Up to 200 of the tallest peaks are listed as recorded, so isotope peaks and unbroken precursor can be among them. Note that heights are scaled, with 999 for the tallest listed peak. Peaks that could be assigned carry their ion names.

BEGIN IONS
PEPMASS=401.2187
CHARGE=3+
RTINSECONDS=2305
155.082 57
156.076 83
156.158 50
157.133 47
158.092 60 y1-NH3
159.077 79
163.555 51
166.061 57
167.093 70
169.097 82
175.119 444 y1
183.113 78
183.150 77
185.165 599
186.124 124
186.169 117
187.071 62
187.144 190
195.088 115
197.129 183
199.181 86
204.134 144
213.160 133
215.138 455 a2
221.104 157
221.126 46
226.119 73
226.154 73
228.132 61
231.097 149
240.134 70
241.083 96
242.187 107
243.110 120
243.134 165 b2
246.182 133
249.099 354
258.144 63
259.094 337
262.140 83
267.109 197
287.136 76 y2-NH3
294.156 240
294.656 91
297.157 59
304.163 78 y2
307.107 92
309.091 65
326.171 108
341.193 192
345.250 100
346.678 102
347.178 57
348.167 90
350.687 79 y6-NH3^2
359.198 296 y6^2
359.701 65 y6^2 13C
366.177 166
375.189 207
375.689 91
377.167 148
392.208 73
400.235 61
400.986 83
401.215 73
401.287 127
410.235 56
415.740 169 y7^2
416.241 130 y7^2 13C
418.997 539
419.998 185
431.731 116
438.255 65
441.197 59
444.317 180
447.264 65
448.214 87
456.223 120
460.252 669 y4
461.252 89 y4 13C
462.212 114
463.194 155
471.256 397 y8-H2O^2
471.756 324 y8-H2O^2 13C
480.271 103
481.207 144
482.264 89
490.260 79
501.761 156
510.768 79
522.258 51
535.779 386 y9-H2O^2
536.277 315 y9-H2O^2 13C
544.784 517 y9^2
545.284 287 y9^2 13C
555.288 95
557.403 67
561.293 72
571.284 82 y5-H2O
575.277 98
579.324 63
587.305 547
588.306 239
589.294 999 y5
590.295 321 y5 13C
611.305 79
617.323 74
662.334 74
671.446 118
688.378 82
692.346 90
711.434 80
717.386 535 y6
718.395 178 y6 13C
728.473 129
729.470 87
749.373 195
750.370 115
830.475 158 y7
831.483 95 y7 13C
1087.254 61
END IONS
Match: IEELKEGVER - almost certain, 99%
Calculated monoisotopic mass: 1200.6350 Da
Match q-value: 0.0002
Neutral mass: 1200.634 Da
Order not shown by the fragments: G7-V8

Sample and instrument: Material from Aquifex aeolicus was analysed. Shotgun proteomic profiling of the chemolithoautotrophic hyperthermophile Aquifex aeolicus grown on hydrogen, thiosulfate and CO2, to check which carbon fixation enzymes (reverse TCA cycle, putative Wood-Ljungdahl-like pathway) are produced. These two runs are duplicate total-protein extracts prepared with the S-Trap method; there is no experimental contrast. Experimental condition: strain: VF5; material: cells; medium: SME mineral medium with H2/CO2 and thiosulfate; time: late exponential phase; extract: soluble fraction. Cleaved with trypsin. Mass spectrometer Q Exactive, fragmentation HCD.